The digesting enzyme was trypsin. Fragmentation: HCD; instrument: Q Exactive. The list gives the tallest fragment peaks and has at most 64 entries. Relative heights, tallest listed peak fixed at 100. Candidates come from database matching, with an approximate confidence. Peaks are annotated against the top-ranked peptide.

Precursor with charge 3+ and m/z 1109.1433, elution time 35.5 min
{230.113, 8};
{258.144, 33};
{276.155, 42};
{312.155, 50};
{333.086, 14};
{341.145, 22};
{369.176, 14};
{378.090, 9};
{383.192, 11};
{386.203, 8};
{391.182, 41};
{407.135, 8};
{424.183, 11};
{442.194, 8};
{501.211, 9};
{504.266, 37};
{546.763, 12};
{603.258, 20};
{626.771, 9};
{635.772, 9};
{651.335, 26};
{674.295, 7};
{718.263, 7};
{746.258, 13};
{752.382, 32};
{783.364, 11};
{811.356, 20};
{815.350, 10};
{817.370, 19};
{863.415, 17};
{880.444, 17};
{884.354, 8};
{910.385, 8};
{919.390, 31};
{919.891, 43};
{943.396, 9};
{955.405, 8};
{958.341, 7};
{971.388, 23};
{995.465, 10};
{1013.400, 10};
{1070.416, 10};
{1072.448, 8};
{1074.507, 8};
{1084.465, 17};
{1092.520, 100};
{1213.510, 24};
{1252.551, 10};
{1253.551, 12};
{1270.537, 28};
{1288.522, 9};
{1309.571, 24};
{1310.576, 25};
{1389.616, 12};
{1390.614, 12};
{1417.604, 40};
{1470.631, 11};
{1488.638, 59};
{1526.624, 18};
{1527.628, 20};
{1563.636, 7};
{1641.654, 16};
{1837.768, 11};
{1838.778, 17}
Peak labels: QT internal 230.113; y2-H2O 258.144; y2 276.155; PVD internal 312.155; DGC[Carbamidomethyl] internal 333.086; PDQ internal 341.145; PVDG internal 369.176; C[Carbamidomethyl]GC[Carbamidomethyl] internal 378.090; APVD internal 383.192; y3 391.182; PDQT internal 442.194; y4 504.266; y9²⁺ 546.763; b6 603.258; b12²⁺ 635.772; y5 651.335; b7 674.295; y6 752.382; a8 783.364; b8 811.356; y7-NH3 863.415; y7 880.444; y16-H2O²⁺ 910.385; y16²⁺ 919.390; y16²⁺ 13C 919.891; a9 943.396; b9 971.388; y8 995.465; y9-H2O 1074.507; b10 1084.465; y9 1092.520; b11 1213.510; y10 1252.551; y10 13C 1253.551; b12 1270.537; y11 1309.571; y11 13C 1310.576; a13 1389.616; a13 13C 1390.614; b13 1417.604; b14-H2O 1470.631; b14 1488.638; y13 1526.624; y13 13C 1527.628; y14 1641.654; y16 1837.768; y16 13C 1838.778
Peptide call: SLSEADAHC[Carbamidomethyl]LEGFAPVDGC[Carbamidomethyl]GC[Carbamidomethyl]PDQTFLDEK
Certainty: 99%
Modified residues: carbamidomethylation on C9, carbamidomethylation on C19 and carbamidomethylation on C21 | Explained intensity: 87% | Bond coverage: 21 of 29 | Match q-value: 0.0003 | Measured neutral mass: 3324.408 Da